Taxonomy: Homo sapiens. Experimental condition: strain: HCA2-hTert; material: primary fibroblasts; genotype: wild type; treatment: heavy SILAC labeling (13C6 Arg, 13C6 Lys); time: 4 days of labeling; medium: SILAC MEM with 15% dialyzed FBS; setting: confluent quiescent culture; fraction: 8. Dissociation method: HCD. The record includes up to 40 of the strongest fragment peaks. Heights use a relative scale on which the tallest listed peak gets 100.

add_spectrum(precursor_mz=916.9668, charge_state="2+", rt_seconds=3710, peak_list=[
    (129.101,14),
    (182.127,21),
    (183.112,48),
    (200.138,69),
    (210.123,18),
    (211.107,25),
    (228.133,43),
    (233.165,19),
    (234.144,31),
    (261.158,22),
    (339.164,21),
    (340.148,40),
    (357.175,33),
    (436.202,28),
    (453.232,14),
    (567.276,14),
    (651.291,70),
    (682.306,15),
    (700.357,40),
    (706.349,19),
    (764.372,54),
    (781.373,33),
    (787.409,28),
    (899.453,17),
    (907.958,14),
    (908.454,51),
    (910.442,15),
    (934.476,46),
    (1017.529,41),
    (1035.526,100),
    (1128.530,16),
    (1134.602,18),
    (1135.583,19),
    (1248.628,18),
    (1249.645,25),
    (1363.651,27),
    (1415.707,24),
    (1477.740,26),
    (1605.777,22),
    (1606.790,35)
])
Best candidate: QVELDNVTGLLSQSDSK, probability 0.99
Modified residues: none
Molecular formula: C76H129N21O31
Share of listed intensity explained: 74%
Backbone bonds with an ion: 11 of 16
Protein: Myosin-9 (MYH9, P35579)
Residues: 1279-1295
Protein's organism: Homo sapiens
Assignments: 129.101 -> y1-H2O, 200.138 -> a2, 210.123 -> b2-H2O, 211.107 -> b2-NH3, 228.133 -> b2, 234.144 -> y2, 339.164 -> b3-H2O, 340.148 -> b3-NH3, 357.175 -> b3, 436.202 -> y4, 453.232 -> b4-NH3, 567.276 -> b5-H2O, 651.291 -> y6, 682.306 -> b6-NH3, 764.372 -> y7, 781.373 -> b7-NH3, 899.453 -> b8, 907.958 -> precursor-H2O^2+, 908.454 -> precursor-NH3^2+, 934.476 -> y9, 1017.529 -> y10-H2O, 1035.526 -> y10, 1134.602 -> y11, 1248.628 -> y12, 1363.651 -> y13, 1605.777 -> y15, 1606.790 -> y15 isotope